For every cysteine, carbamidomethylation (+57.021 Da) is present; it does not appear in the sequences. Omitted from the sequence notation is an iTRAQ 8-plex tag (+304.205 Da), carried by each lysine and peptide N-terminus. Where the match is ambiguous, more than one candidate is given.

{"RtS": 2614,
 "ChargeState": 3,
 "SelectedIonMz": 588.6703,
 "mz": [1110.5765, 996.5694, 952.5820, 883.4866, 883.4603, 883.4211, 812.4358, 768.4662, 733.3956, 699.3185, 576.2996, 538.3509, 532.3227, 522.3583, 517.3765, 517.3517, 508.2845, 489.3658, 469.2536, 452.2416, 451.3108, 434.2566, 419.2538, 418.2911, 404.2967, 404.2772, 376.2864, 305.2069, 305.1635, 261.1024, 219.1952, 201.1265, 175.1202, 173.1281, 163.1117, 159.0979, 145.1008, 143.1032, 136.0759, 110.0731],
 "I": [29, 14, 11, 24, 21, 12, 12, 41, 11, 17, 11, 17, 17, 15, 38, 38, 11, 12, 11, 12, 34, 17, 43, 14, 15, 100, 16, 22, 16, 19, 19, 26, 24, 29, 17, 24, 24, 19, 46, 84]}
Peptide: VLHNIAITEFFR (0.99)
PTMs: only the fixed ones
Molecular formula: C76[13C]7H130N21[15N]O20
Calculated mass: 1763.0037 Da
Bond coverage: 7 of 11
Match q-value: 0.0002
Precursor neutral mass: 1762.989 Da
Order taken from the database: L2-H3, I7-E9
What each peak is: [(175.1202, "y1"), (469.2536, "y3"), (812.4358, "y6"), (883.4603, "y7"), (996.5694, "y8"), (1110.5765, "y9"), (404.2772, "b1"), (768.4662, "b4"), (952.5820, "b6"), (305.1635, "y2-NH3"), (376.2864, "a1"), (489.3658, "a2"), (110.0731, "H immonium")]

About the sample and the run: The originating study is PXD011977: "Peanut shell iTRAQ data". The biological source of the sample is Arachis hypogaea. Conditions of this sample: run type: fraction series; material: shell; extract: high-pH reversed-phase peptide fraction; itraq channels: mixed treatment conditions. Proteolysis was carried out with trypsin. The spectra were recorded on TripleTOF 5600.